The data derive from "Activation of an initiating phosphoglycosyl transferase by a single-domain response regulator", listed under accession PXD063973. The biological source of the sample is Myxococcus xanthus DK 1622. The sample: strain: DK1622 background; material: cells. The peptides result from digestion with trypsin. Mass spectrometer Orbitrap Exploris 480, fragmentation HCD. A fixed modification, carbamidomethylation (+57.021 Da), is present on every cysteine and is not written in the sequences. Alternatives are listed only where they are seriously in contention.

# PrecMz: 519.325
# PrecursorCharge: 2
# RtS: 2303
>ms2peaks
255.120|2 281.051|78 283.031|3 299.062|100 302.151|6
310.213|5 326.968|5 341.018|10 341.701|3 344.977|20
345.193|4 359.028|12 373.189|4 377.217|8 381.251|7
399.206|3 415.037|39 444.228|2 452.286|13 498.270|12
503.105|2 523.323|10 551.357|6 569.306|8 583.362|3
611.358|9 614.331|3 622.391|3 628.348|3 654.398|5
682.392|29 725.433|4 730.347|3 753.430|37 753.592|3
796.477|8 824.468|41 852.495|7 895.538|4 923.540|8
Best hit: LVPAAVAALGR (very low, 30%); else something unlisted (medium, 70%)
Annotated peaks: b3 310.213 | b4 381.251 | b5 452.286 | b6 551.357 | b7 622.391